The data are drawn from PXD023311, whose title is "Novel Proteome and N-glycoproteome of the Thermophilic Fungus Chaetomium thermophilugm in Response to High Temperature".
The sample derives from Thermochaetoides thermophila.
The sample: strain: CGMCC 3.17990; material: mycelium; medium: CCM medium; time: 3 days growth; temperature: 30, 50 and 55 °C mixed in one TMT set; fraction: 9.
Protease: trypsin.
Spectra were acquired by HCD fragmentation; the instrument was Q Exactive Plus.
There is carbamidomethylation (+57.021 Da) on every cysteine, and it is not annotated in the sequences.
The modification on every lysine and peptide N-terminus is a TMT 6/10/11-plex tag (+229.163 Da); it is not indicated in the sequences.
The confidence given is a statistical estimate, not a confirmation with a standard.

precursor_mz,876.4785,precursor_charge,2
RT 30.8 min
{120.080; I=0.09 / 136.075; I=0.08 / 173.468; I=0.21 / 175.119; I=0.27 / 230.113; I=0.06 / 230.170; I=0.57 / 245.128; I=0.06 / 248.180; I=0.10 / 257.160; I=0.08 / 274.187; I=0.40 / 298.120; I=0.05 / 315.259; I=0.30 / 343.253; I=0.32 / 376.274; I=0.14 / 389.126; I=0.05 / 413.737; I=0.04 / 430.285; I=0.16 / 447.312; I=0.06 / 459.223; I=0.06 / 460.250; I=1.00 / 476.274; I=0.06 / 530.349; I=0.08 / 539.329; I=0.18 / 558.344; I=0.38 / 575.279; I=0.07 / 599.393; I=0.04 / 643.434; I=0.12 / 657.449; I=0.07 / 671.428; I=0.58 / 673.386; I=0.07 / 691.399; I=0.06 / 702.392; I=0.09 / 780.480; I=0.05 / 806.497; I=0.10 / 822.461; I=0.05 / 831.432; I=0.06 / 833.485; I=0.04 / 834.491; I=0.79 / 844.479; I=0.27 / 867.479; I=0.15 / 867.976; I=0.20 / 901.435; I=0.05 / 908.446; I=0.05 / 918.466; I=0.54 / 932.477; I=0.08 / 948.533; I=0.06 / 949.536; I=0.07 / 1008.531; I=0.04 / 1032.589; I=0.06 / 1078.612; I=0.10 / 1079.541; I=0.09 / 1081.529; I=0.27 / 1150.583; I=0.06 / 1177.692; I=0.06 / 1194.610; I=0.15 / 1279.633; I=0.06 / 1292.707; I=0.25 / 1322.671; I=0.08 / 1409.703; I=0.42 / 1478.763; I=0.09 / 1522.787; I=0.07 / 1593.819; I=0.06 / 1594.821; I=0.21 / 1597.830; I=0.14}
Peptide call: ISQLYPFVDGEVR (confidence 99%)
Formula: C78[13C]4H127N18[15N]O23
Mass error: -1.8 ppm
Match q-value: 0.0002
Source protein: glycerol-3-phosphate dehydrogenase (CTHT_0001210, G0RZ04)
Protein positions: 562-574
Measured neutral mass: 1750.942 Da
Stretches of unproven order: P6-F7, G10-E11
Ion assignments: imm. F (120.08) | imm. Y (136.08) | y1 (175.12) | cleaved tag (230.17) | internal-PF (245.13) | y2-NH3 (257.16) | y2 (274.19) | a1 (315.26) | b1 (343.25) | b2 (430.29) | internal-PFVD (459.22) | y4 (460.25) | a3 (530.35) | b3 (558.34) | y5 (575.28) | a4 (643.43) | b4 (671.43) | a5 (806.50) | b5 (834.49) | prec-H2O^2 (867.48) | prec-H2O^2 iso1 (867.98) | y8-NH3 (901.44) | y8 (918.47) | b7 (1078.61) | y9 (1081.53) | y10 (1194.61) | b9 (1292.71) | y11 (1322.67) | y12 (1409.70) | b11 (1478.76)